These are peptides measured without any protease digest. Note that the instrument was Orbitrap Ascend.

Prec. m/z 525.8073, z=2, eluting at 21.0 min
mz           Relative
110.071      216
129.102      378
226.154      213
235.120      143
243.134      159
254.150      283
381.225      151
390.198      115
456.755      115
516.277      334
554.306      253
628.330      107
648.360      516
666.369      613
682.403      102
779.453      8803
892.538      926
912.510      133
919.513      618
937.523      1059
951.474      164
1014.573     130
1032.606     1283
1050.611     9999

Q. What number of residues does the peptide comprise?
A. Peptide length = 9 residues.

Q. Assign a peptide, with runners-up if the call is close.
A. GTIPKRHEL
Estimated confidence: confident

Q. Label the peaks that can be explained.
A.
| m/z | ion |
|---|---|
| 110.071 | immonium H |
| 226.154 | internal PK |
| 243.134 | y2-H2O |
| 254.150 | b3-H2O |
| 381.225 | y6-H2O^2 |
| 554.306 | y4 |
| 648.360 | internal PKRHE |
| 682.403 | y5 |
| 779.453 | y6 |
| 892.538 | y7 |
| 919.513 | b8 |
| 1050.611 | prec |

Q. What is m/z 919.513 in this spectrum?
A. At m/z 919.513: b8, corresponding to the first 8 residues (GTIPKRHE), charge 1+.

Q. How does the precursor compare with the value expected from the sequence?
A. That is an error of +1.8 ppm, since the calculated m/z is 525.8064.